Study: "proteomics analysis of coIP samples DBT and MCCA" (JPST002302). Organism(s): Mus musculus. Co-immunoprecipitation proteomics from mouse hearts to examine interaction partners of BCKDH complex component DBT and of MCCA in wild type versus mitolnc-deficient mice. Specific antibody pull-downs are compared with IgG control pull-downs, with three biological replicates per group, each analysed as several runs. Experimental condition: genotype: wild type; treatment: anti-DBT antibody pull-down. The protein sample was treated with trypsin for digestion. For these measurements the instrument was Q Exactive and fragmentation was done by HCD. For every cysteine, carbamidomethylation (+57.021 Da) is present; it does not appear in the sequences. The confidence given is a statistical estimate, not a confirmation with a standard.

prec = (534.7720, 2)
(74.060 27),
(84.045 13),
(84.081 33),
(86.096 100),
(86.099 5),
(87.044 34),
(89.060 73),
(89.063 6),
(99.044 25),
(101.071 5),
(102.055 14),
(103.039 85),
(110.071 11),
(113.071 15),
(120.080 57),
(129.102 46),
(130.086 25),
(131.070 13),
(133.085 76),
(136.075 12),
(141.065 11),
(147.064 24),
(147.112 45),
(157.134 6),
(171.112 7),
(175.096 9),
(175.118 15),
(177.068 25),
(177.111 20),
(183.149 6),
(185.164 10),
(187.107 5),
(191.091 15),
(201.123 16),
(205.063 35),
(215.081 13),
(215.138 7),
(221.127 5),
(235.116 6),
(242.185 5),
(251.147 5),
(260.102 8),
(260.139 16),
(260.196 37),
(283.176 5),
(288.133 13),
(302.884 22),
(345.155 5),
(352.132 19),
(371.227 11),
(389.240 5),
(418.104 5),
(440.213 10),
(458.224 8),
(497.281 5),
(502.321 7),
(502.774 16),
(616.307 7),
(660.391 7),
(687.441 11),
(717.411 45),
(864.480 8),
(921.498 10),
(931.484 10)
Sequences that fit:
1) M(+15.99)GFGGTLEIK (prob. 99%)
Elemental formula: C47H77N11O15S | Explained intensity: 50% | Bond coverage: 8 of 9 | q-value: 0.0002 | Protein match: Protein transport protein Sec23A (Sec23a, Q01405) | Residues: 400-409 | Observed mass: 1067.529 Da
Ion assignments: y1+ 147.112, y2+ 260.196, y3+ 389.240, y4+ 502.321, y6+ 660.391, y7+ 717.411, y8+ 864.480, y9+ 921.498, b2+ 205.063, b3+ 352.132, y1-H2O+ 129.102, y1-NH3+ 130.086, y2-H2O+ 242.185, y3-H2O+ 371.227, b2-CH4SO+ 141.065, b3-CH4SO+ 288.133, b4-CH4SO+ 345.155, b7-CH4SO+ 616.307, a2+ 177.068, parent-CH4SO++ 502.774, immonium T 74.060, immonium E-H2O 84.045, immonium K-NH3 84.081, immonium L/I 86.096, immonium E 102.055, immonium F 120.080